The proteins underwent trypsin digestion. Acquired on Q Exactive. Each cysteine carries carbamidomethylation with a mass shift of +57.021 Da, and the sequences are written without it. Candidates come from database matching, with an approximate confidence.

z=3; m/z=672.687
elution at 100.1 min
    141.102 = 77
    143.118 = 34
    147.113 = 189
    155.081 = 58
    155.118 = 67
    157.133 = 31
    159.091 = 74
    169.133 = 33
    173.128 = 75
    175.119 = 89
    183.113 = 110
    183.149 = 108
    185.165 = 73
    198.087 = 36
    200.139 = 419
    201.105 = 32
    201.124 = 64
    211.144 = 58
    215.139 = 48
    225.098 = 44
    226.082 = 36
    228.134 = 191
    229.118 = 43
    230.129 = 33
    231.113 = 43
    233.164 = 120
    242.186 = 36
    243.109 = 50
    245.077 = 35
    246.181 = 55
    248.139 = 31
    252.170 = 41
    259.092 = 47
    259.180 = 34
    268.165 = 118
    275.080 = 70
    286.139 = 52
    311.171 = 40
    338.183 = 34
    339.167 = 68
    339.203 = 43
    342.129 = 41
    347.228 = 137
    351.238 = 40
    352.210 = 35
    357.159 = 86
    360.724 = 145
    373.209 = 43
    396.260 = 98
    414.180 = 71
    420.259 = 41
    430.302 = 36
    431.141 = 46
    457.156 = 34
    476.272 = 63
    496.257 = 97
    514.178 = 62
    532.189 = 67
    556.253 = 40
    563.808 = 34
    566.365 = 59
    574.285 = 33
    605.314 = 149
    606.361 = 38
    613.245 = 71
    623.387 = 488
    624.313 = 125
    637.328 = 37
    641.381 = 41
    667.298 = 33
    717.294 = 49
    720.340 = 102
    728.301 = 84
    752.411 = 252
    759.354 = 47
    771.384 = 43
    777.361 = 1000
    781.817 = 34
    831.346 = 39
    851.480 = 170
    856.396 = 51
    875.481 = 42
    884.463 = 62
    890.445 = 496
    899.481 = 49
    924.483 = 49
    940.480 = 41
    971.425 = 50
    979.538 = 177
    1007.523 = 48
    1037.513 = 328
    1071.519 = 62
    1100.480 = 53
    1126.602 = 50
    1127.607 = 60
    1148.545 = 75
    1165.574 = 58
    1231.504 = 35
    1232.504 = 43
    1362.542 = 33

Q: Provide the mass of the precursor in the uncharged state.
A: The neutral mass is 2015.039 Da, from (m/z − 1.00728) × 3.

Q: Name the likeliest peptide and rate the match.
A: NLKPLGPMQFLGDEETVK 99%

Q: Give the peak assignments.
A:
- 147.11: y1
- 155.08: GP internal
- 173.13: TV-CO internal
- 183.11: TV-H2O internal
- 183.15: PL-CO internal
- 200.14: a2
- 201.12: TV internal
- 211.14: PL internal
- 228.13: b2
- 230.13: y4-NH3²⁺
- 242.19: LK internal
- 245.08: DE internal
- 246.18: y2
- 259.09: EE internal
- 268.17: PLG internal
- 286.14: LGD internal
- 339.20: b3-NH3
- 347.23: y3
- 352.21: b7-NH3²⁺
- 357.16: PMQ internal
- 360.72: b7²⁺
- 396.26: KPLG internal
- 414.18: GPMQ internal
- 431.14: GDEE internal
- 476.27: y4
- 496.26: PLGPM internal
- 563.81: b10²⁺
- 566.37: b5
- 574.29: y10-H2O²⁺
- 605.31: y5
- 606.36: b6-NH3
- 623.39: b6
- 624.31: PLGPMQ internal
- 720.34: y6
- 759.35: y7-H2O
- 777.36: y7
- 851.48: b8
- 890.45: y8
- 979.54: b9
- 1037.51: y9
- 1126.60: b10
- 1127.61: b10 M+1
- 1148.55: y10-NH3
- 1165.57: y10
Probably mixed in: QNIVEAMMEDKGDSMYR [z=3] - y1 175.12, b2 243.11, y2 338.18, y4 556.25, y6 728.30, y7 856.40, y8 971.43, y10 1231.50, y11 1362.54